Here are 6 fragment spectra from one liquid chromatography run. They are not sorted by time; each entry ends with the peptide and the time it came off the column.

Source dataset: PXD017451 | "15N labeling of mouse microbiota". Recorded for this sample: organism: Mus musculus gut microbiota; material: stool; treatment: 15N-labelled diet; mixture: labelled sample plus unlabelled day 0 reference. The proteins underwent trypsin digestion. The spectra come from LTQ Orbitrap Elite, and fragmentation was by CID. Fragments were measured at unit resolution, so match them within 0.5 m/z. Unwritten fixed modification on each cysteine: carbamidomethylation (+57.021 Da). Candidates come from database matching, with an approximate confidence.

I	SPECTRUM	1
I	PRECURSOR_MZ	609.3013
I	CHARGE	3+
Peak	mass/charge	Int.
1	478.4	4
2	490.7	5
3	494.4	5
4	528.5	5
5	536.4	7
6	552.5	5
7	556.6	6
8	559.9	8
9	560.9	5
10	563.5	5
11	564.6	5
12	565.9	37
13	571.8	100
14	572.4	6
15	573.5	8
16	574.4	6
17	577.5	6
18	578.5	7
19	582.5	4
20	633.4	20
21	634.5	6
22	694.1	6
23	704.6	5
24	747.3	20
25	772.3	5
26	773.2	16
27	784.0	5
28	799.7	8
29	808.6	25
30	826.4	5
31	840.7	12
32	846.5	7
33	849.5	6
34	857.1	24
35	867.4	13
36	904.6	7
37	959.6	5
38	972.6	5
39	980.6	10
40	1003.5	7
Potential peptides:
1) IPAGTTYYLVNPHDHQ - 99%
Peak annotations:
536.4,y4
565.9,y15-H2O³⁺
571.8,y15³⁺
633.4,y5
634.5,y5 iso1
747.3,y6
773.2,y13²⁺
808.6,y14²⁺
840.7,b15²⁺
846.5,y7
849.5,b8-H2O
857.1,y15²⁺
867.4,b8
959.6,y8
980.6,b9
Recorded at 40.0 min

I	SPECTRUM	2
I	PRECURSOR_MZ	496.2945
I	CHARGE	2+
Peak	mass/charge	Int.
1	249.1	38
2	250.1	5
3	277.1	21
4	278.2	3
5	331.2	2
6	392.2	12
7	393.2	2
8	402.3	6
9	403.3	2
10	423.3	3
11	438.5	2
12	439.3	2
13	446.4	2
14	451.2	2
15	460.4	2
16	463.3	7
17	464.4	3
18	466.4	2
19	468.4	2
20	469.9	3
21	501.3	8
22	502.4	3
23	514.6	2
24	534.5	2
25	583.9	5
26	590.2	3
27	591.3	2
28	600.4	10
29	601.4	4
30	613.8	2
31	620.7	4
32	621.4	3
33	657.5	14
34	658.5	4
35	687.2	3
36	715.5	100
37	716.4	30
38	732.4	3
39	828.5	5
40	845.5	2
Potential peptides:
1) YLDVVAALK - 99%
Peak annotations:
249.1,a2
277.1,b2
331.2,y3
392.2,b3
393.2,b3 iso1
402.3,y4
403.3,y4 iso1
463.3,a4
501.3,y5
502.4,y5 iso1
600.4,y6
601.4,y6 iso1
715.5,y7
716.4,y7 iso1
732.4,b7
828.5,y8
845.5,b8
Recorded at 54.9 min

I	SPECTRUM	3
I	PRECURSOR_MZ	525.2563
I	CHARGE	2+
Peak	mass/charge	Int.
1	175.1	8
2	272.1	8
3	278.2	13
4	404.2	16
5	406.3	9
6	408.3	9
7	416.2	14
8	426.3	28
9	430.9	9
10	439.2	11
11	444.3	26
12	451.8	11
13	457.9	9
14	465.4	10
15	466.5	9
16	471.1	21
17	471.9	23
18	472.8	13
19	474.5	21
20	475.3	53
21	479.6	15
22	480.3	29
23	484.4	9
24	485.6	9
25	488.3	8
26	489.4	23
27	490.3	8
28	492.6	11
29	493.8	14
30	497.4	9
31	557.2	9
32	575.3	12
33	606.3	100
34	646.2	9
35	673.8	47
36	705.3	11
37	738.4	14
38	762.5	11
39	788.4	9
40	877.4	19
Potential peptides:
1) ATDGVMAQTR - 99%
Peak annotations:
175.1,y1
404.2,y3
416.2,a5
426.3,b5-H2O
439.2,y8²⁺
444.3,b5
475.3,y4
557.2,b6-H2O
575.3,b6
606.3,y5
646.2,b7
705.3,y6
762.5,y7
877.4,y8
Recorded at 7.4 min

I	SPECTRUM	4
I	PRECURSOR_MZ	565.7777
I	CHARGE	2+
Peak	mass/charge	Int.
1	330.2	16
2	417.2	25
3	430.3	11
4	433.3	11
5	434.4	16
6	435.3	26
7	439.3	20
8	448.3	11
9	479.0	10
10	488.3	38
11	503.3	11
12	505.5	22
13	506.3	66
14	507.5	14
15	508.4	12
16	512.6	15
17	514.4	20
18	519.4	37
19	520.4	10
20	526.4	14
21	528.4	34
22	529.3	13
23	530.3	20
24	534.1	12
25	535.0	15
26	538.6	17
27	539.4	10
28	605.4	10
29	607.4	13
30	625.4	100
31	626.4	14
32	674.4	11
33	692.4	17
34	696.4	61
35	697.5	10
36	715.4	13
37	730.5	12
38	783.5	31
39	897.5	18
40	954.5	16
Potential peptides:
1) KYFSVASGGGTG - 99%
Peak annotations:
330.2,y5-H2O
417.2,y6-H2O
435.3,y6
439.3,b3
506.3,y7
507.5,y7 iso1
526.4,b4
528.4,b11²⁺
605.4,y8
607.4,b5-H2O
625.4,b5
626.4,b5 iso1
674.4,y9-H2O
692.4,y9
696.4,b6
697.5,b6 iso1
783.5,b7
897.5,b9
954.5,b10
Recorded at 20.6 min

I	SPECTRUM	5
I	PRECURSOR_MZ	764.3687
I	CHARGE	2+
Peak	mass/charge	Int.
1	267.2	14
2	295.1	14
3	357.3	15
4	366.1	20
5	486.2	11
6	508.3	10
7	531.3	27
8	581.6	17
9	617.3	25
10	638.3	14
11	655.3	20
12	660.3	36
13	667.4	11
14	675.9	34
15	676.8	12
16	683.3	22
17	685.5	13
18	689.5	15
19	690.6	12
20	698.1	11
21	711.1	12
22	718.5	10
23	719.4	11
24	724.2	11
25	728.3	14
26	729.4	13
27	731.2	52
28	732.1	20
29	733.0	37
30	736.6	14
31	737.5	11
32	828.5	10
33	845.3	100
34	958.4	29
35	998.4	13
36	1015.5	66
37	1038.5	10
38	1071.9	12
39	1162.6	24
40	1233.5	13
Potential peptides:
1) FFAFGINAENNQR - 99%
Peak annotations:
267.2,a2
295.1,b2
357.3,y6-H2O²⁺
366.1,b3
508.3,y9²⁺
531.3,y4
617.3,y11²⁺
655.3,a6
660.3,y5
683.3,b6
731.2,y6
732.1,y6 iso1
845.3,y7
958.4,y8
998.4,y9-NH3
1015.5,y9
1162.6,y10
1233.5,y11
Recorded at 57.6 min

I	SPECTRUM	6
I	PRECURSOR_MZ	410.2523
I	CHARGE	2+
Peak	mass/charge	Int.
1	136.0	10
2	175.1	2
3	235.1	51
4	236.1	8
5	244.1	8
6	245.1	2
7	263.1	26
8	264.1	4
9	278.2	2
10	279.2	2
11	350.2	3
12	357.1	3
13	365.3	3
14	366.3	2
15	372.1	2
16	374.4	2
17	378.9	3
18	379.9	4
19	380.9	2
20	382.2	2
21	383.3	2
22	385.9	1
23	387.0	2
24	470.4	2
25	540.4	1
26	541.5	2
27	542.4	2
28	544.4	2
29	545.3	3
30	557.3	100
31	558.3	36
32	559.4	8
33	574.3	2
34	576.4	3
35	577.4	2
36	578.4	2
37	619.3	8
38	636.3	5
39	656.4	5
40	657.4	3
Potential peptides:
1) YVSLIPK - 98%
Peak annotations:
235.1,a2
244.1,y2
263.1,b2
350.2,b3
357.1,y3
557.3,y5
558.3,y5 iso1
576.4,b5
656.4,y6
657.4,y6 iso1
Recorded at 34.6 min